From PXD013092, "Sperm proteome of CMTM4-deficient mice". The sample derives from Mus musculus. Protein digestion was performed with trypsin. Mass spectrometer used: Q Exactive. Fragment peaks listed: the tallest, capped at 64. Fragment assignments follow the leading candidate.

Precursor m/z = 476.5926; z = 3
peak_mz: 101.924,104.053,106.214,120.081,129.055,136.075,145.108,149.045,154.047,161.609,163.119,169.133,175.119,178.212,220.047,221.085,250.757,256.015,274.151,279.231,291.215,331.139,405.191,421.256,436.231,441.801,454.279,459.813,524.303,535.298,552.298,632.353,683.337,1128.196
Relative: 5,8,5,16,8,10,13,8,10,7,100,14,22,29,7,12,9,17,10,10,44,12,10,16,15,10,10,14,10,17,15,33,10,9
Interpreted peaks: 104.053 -> imm. M | 120.081 -> imm. F | 136.075 -> imm. Y | 145.108 -> whole tag | 175.119 -> y(1) | 421.256 -> b(2) | 436.231 -> y(3) | 524.303 -> a(3) | 535.298 -> y(4) | 552.298 -> b(3) | 632.353 -> y(5) | 683.337 -> b(4)
Best match: [iTRAQ4plex]-LYMMLPVFNR, 0.99
Modifications: an iTRAQ 4-plex tag on the N-terminus
Molecular formula: C64[13C]3H106N15[15N]O14S2
Monoisotopic mass: 1426.7587 Da
Precursor error: -1.9 ppm
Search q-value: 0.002
From protein: WD repeat and FYVE domain-containing protein 3 (Wdfy3, Q6VNB8)
Position in protein: 51-60
Protein's organism: Mus musculus
Precursor neutral mass: 1426.756 Da
Residues the ladder does not order: L1-Y2, F8-N9